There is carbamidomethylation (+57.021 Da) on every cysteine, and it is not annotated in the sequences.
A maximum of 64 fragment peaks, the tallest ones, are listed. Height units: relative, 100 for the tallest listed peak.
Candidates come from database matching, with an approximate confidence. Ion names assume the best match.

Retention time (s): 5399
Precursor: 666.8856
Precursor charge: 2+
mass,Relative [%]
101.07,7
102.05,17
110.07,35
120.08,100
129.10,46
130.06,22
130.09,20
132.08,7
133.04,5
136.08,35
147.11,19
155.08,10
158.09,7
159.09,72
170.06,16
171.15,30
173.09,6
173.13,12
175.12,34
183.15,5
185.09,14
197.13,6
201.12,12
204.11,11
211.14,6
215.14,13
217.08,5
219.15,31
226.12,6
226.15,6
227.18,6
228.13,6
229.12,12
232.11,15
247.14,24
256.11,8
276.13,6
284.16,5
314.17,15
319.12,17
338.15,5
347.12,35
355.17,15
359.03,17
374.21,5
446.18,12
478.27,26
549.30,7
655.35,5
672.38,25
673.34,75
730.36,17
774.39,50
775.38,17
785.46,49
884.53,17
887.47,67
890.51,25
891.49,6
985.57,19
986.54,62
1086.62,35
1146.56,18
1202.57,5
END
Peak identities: y1 +R = 175.12, y3 +AQ = 374.21, y6 +NIA = 672.38, y7 +L = 785.46, y8 +V = 884.53, y9 +T = 985.57, y10 +T = 1086.62, b2 +FV = 247.14, y1-NH3 = 158.09, y6-NH3 = 655.35, a2 = 219.15, imm(Q) = 101.07, imm(F) = 120.08
Possible identities:
* FVTTVLNIAAQR | 99%
Mass error: +0.4 ppm
Observed mass: 1331.757 Da
Order taken from the database: F1-V2, N7-A9, A10-Q11

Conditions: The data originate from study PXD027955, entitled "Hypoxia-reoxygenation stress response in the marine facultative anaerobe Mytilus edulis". The sample derives from Mytilus edulis. Sample details: material: digestive gland mitochondria; extract: phosphoprotein enrichment; treatment: normoxic control. The protease here was trypsin. These spectra were measured on Q Exactive.